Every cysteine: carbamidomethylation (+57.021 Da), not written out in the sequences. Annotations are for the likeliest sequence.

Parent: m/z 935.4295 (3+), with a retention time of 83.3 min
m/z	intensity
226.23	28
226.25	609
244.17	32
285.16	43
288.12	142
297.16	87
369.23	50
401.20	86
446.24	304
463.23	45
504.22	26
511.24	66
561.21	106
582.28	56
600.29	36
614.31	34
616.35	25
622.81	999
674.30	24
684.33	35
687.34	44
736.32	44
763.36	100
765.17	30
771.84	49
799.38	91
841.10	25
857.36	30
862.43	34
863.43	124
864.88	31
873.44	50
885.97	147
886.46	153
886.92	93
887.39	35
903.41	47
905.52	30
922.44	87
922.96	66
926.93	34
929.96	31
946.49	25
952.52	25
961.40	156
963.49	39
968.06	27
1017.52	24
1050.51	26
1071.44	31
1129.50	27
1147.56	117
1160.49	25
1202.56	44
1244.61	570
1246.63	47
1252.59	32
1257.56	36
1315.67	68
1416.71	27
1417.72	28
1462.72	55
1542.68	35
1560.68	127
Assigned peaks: 446.24 is y4; 763.36 is y7; 862.43 is y8; 963.49 is y9; 1050.51 is y10; 1147.56 is y11; 1244.61 is y12; 622.81 is y12^2; 1315.67 is y13; 1416.71 is y14; 922.44 is y18^2; 1202.56 is y23^2; 288.12 is b3; 401.20 is b4; 961.40 is b9; 1129.50 is b11; 1257.56 is b12; 1560.68 is b15; 614.31 is y12-NH3^2; 863.43 is b9-H3PO4; 1462.72 is b15-H3PO4; 1542.68 is b15-H2O; 297.16 is int(PAQ); 561.21 is int(PS(+79.97)PAQ); 1417.72 is y14 13C
Rank 1: SAELPS(+79.97)PAQPAQMTAPPSTVTTDPSSR, probability 99%
Modified residues: phosphorylation on S6; Measured neutral mass: 2803.267 Da

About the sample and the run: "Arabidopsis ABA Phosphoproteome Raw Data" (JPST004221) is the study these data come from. In terms of species, the sample is from Arabidopsis thaliana. The study tracks how the Arabidopsis phosphoproteome responds to abscisic acid over time in shoots and roots. Two-week-old wild-type Col-0 seedlings were treated with 50 µM ABA for 0, 15, 30 and 90 min, with three independent biological replicates per condition. Phosphopeptides enriched by HAMMOC (hydroxy acid-modified metal oxide chromatography); label-free quantification by data-dependent acquisition on a Q Exactive. Sample conditions: strain: Col-0; genotype: wild type; material: root; treatment: abscisic acid (ABA); dose: 50 µM; time: 0 min; extract: phosphopeptide enrichment (HAMMOC). Proteolysis was carried out with trypsin. Instrument and fragmentation method: Q Exactive, HCD.